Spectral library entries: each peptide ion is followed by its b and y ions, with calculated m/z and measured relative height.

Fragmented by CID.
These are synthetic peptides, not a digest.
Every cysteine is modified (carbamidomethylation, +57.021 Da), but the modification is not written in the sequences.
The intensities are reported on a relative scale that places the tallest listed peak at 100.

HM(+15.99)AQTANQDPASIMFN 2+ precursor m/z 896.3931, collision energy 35
280.129 11 y2
285.102 1 b2
356.139 1 b3
411.170 28 y3
484.197 9 b4
507.209 2 b9++
524.254 8 y4
585.245 6 b5
591.254 3 b11++
611.286 13 y5
634.770 4 b12++
656.282 28 b6
682.323 45 y6
691.312 22 b13++
756.832 79 b14++
770.325 12 b7
779.376 62 y7
894.403 1 y8
898.384 1 b8
1013.411 73 b9
1022.461 9 y9
1110.463 2 b10
1136.504 29 y10
1181.500 29 b11
1207.541 5 y11
1268.532 16 b12
1308.589 9 y12
1381.616 100 b13
1436.647 2 y13
1507.685 1 y14
1512.657 29 b14

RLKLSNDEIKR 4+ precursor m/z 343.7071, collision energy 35
133.434 1 b3+++
135.600 1 b2++
139.438 1 y3+++
152.111 1 y2++
171.129 1 b4+++
175.119 20 y1
182.452 1 y4+++
199.647 1 b3++
200.139 2 b5+++
208.653 89 y3++
220.794 1 y5+++
256.189 23 b4++
258.808 1 y6+++
270.192 15 b2
273.174 7 y4++
276.496 1 b7+++
303.214 36 y2
319.510 3 b8+++
325.514 20 y8+++
330.687 4 y5++
356.727 4 b6++
357.205 4 b9+++
368.212 2 y9+++
387.709 19 y6++
398.287 36 b3
405.907 16 y10+++
414.240 49 b7++
416.298 8 y3
431.225 100 y7++
478.762 31 b8++
487.767 28 y8++
511.371 2 b4
535.304 1 b9++
545.341 3 y4
551.814 1 y9++
598.404 1 b5
599.351 1 b10++
608.356 1 y10++
660.367 3 y5
712.446 1 b6
774.410 1 y6
827.473 1 b7
861.442 1 y7
956.516 1 b8
974.527 1 y8

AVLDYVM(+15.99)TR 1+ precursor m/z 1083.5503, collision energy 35
399.224 1 b4
423.202 1 y3
522.270 1 y4
562.287 5 b5
661.356 10 b6
685.334 100 y5
800.361 2 y6
808.391 1 b7
909.439 2 b8
913.445 1 y7

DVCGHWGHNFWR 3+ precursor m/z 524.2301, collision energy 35
175.119 15 y1
181.103 1 y2++
215.103 5 b2
285.110 1 b5++
361.198 2 y2
375.133 4 b3
378.150 1 b6++
380.188 4 y5++
406.661 2 b7++
408.699 3 y6++
432.155 52 b4
475.190 7 b8++
508.267 17 y3
532.212 3 b9++
569.214 3 b5
570.268 12 y8++
598.779 21 y9++
622.310 10 y4
678.794 100 y10++
728.328 1 y11++
755.293 1 b6
759.369 3 y5
812.314 1 b7
816.390 4 y6
949.373 1 b8
1002.469 2 y7
1196.550 1 y9

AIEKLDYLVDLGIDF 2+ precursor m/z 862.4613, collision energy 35
281.113 2 y2
394.197 3 y3
417.224 1 b7++
442.266 1 b4
451.219 12 y4
523.300 1 b9++
564.303 5 y5
637.356 3 b11++
665.866 20 b12++
670.377 9 b6
679.330 41 y6
705.879 8 y12++
722.408 23 b13++
770.401 16 y13++
778.398 17 y7
779.922 100 b14++
826.943 5 y14++
833.440 27 b7
891.482 14 y8
946.524 20 b8
1045.593 82 b9
1054.546 6 y9
1160.620 13 b10
1169.573 2 y10
1273.704 24 b11
1282.656 3 y11
1330.725 12 b12
1410.751 3 y12
1443.809 10 b13

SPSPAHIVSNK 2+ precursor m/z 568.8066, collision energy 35
185.092 10 b2
261.156 3 y2
272.124 7 b3
289.140 1 b6++
348.188 17 y3
349.203 14 y6++
369.177 1 b4
384.722 5 y7++
395.216 1 b8++
433.248 36 y8++
438.732 1 b9++
440.214 3 b5
447.256 15 y4
476.764 100 y9++
495.754 2 b10++
525.291 18 y10++
560.340 56 y5
577.273 2 b6
690.357 11 b7
697.399 16 y6
768.436 6 y7
789.425 23 b8
865.489 61 y8
876.457 5 b9
952.521 22 y9
990.500 10 b10
1049.574 1 y10

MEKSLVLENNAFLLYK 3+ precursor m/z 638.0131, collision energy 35
195.096 1 b3++
212.134 1 y3++
261.090 8 b2
295.154 1 b5++
310.176 39 y2
342.210 3 y5++
344.689 4 b6++
377.729 1 y6++
389.185 5 b3
401.231 16 b7++
423.260 32 y3
434.750 4 y7++
465.752 32 b8++
476.217 2 b4
491.771 22 y8++
522.773 17 b9++
536.344 35 y4
556.293 23 y9++
579.795 52 b10++
589.301 18 b5
612.835 69 y10++
615.313 60 b11++
662.369 16 y11++
683.413 100 y5
688.370 79 b6
718.911 4 y12++
745.390 21 b13++
754.450 73 y6
762.427 9 y13++
801.454 62 b7
801.932 62 b14++
826.475 38 y14++
868.493 36 y7
883.463 26 b15++
890.996 31 y15++
930.496 23 b8
982.536 50 y8
1044.539 5 b9
1111.578 19 y9
1158.582 1 b10
1224.662 4 y10
1229.620 1 b11
1323.731 1 y11
1376.688 1 b12
1489.772 1 b13
1523.847 1 y13
1602.856 1 b14

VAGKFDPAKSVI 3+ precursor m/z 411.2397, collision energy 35
132.102 8 y1
171.113 16 b2
228.134 8 b3
231.170 3 y2
252.152 4 b5++
259.171 1 y5++
307.697 22 y6++
309.666 43 b6++
318.202 3 y3
358.192 8 b7++
365.211 11 y7++
446.297 6 y4
457.758 3 b9++
501.274 11 b10++
502.792 48 y9++
517.334 7 y5
531.303 79 y10++
550.809 53 b11++
566.822 100 y11++
614.387 23 y6
618.325 8 b6
715.377 1 b7
729.414 1 y7
786.414 1 b8
876.483 1 y8
914.509 1 b9
1001.541 1 b10

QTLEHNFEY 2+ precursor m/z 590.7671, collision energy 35
182.081 25 y1
230.114 3 b2
305.153 1 b5++
311.124 8 y2
343.198 1 b3
355.151 1 y5++
362.175 1 b6++
419.672 1 y6++
435.709 6 b7++
458.192 4 y3
472.240 3 b4
476.214 2 y7++
500.230 100 b8++
609.299 3 b5
709.294 8 y5
723.342 4 b6
838.337 5 y6
870.410 21 b7
951.421 9 y7
999.453 27 b8
1052.468 1 y8

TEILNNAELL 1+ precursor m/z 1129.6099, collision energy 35
344.182 1 b3
374.229 1 y3
445.266 1 y4
457.266 1 b4
559.309 2 y5
571.309 4 b5
673.352 10 y6
685.352 7 b6
756.389 17 b7
786.436 13 y7
885.431 47 b8
899.520 10 y8
998.515 100 b9
1028.562 1 y9

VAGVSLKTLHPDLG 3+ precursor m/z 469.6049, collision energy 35
171.113 8 b2
189.123 1 y2
228.134 1 b3
304.150 1 y3
326.177 1 y6++
327.203 1 b4
328.211 1 b7++
376.701 1 y7++
378.734 1 b8++
401.203 8 y4
414.235 1 b5
435.276 4 b9++
440.748 1 y8++
497.290 1 y9++
503.806 5 b10++
527.319 1 b6
538.262 2 y5
540.806 7 y10++
590.340 2 y11++
609.846 7 b12++
618.851 100 y12++
651.346 1 y6
654.370 45 y13++
666.388 11 b13++
752.394 1 y7
756.461 1 b8
869.545 1 b9
880.489 1 y8
993.573 1 y9
1006.604 1 b10
1080.605 1 y10

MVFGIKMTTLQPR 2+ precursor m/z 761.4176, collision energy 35
231.116 3 b2
272.172 11 y2
358.208 1 y6++
378.185 2 b3
400.230 6 y3
404.216 2 b7++
423.729 1 y7++
435.206 16 b4
454.740 1 b8++
505.264 2 b9++
513.314 9 y4
544.318 5 y9++
548.290 13 b5
572.829 14 y10++
614.362 26 y5
646.363 87 y11++
674.362 5 b12++
676.385 8 b6
695.897 8 y12++
715.410 50 y6
807.426 18 b7
846.450 100 y7
908.473 9 b8
974.545 97 y8
1009.521 2 b9
1087.629 11 y9
1122.605 7 b10
1144.651 16 y10
1250.664 13 b11
1291.719 12 y11
1347.716 2 b12
1390.787 1 y12